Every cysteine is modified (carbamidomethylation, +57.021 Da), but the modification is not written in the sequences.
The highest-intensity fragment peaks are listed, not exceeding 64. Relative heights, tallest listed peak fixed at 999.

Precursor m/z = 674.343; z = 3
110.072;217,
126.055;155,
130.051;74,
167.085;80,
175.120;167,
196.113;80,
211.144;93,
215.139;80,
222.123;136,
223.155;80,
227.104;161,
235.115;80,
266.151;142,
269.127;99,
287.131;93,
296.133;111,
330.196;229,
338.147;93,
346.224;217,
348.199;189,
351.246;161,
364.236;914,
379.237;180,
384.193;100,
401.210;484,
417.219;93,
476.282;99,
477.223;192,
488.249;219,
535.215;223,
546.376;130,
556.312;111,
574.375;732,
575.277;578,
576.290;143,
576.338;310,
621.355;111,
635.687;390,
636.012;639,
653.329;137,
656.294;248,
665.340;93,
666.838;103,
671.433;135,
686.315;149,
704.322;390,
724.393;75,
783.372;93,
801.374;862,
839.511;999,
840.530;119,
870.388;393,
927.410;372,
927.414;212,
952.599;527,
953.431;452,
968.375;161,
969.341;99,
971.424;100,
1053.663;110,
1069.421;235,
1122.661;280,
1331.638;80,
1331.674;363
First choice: LIHPIPPAITS(ph)PESSPER 0.50; else LIHPLPPAITS(ph)PESSPER 0.50
The sequence fits with Ile and with Leu.
Observed mass: 2020.007 Da
Labelled peaks (best match): 839.511 b8; 364.236 b3; 801.374 y7; 574.375 b5; 575.277 y5; 952.599 b9; 401.210 y3; 870.388 y8-H3PO4; 704.322 y6; 1122.661 b11-H3PO4; 1069.421 y9; 535.215 y9++; 488.249 y4; 110.072 immonium H; 346.224 b3-H2O; 379.237 internal IPPA; 175.120 y1; 227.104 internal PE; 968.375 y8; 686.315 y6-H2O; 266.151 internal PPA; 671.433 b6; 546.376 a5; 1053.663 b10; 384.193 y3-NH3; 211.144 internal PI; 287.131 y2-NH3; 783.372 y7-H2O; 215.139 internal IT

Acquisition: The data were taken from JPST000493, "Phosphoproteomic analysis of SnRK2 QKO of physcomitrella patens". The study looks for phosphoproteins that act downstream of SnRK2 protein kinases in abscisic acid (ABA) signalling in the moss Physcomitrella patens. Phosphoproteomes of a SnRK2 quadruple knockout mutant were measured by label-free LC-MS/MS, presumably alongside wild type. Recorded for this sample: organism: Physcomitrella patens. Digestion enzyme: trypsin. The instrument in this experiment was TripleTOF 5600.